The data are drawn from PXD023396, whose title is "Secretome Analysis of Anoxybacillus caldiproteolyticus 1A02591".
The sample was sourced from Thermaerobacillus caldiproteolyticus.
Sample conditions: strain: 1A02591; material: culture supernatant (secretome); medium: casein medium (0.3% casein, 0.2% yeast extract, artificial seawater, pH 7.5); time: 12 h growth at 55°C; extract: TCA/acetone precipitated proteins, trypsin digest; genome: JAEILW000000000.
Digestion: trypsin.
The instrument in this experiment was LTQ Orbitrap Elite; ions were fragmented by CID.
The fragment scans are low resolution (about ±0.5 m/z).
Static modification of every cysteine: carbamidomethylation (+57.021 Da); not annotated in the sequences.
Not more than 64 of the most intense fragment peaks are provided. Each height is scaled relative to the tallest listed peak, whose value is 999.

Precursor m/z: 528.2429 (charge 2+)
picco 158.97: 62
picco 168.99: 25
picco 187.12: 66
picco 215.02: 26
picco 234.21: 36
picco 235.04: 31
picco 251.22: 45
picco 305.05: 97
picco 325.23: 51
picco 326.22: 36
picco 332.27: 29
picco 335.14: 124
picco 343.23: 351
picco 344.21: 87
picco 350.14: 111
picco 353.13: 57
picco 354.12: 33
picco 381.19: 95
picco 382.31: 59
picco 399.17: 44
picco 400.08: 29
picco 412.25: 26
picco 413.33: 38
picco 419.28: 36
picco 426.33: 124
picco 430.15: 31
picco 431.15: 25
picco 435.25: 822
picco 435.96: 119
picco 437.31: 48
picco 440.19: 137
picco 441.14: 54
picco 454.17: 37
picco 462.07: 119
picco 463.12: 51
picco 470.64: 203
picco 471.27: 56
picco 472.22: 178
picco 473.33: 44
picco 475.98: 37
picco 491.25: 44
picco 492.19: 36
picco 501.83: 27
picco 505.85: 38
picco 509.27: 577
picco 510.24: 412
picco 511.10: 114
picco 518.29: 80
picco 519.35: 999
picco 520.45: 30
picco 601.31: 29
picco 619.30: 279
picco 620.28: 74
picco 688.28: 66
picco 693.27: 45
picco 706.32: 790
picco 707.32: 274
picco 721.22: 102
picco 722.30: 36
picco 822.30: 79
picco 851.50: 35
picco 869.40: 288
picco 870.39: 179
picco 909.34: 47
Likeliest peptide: DAYSFHTSK [0.99]
Modifications: none
Chemical formula: C47H66N12O16
Precursor error: -0.7 ppm
Share of listed intensity explained: 61%
Backbone bonds with an ion: 8 of 8
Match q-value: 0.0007
Protein match: Proline--tRNA ligase (proS, A0A7W0BYY8)
Residues the ladder does not order: none
Peak annotations: 158.97: a(2); 168.99: b(2)-H2O; 187.12: b(2); 234.21: y(2); 335.14: y(3); 350.14: b(3); 426.33: y(7)-H2O^2+; 435.25: y(7)^2+; 454.17: y(4)-H2O; 470.64: y(8)^2+; 472.22: y(4); 473.33: y(4) 13C; 519.35: precursor-H2O^2+; 601.31: y(5)-H2O; 619.30: y(5); 620.28: y(5) 13C; 688.28: y(6)-H2O; 693.27: a(6); 706.32: y(6); 707.32: y(6) 13C; 721.22: b(6); 722.30: b(6) 13C; 822.30: b(7); 869.40: y(7); 870.39: y(7) 13C; 909.34: b(8)